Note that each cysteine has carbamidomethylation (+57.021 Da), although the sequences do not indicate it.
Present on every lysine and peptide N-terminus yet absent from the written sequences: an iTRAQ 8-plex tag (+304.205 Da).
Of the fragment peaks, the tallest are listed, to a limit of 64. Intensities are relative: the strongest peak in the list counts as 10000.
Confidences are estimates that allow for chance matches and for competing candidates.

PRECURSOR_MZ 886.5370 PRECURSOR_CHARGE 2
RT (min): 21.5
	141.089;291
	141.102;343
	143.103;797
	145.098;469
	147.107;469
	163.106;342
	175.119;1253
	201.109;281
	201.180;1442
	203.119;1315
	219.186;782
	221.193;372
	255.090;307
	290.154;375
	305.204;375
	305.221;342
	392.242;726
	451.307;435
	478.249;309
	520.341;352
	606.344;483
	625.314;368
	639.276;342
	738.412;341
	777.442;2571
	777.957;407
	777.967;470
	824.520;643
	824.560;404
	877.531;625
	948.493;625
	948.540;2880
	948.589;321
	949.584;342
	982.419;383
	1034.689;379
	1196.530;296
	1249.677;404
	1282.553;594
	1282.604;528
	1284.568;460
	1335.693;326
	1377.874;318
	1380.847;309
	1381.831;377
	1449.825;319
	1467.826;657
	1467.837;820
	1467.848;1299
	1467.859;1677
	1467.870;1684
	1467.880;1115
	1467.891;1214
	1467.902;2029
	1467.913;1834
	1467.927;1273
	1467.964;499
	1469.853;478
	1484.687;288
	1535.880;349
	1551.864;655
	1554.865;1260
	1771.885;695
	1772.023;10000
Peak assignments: 948.540 y8+, 175.119 y1+, 392.242 b1+, 877.531 precursor-H2O++, 824.560 b2+, 1034.689 b4+, 625.314 y5+, 738.412 y6+, 1377.874 b7-H2O+, 1380.847 y9+, 478.249 y4+
Peptide call: SKPIIFTMAR
Confidence: 90%
Elemental formula: C67[13C]14H138N20[15N]2O19S
Theoretical neutral mass: 1771.0640 Da
Precursor error: -2.6 ppm
Matched intensity: 14%
Backbone bonds with an ion: 6 of 9
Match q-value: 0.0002
Neutral mass: 1771.059 Da

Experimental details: Source organism: Arachis hypogaea. Enzyme: trypsin. Data were collected on TripleTOF 5600.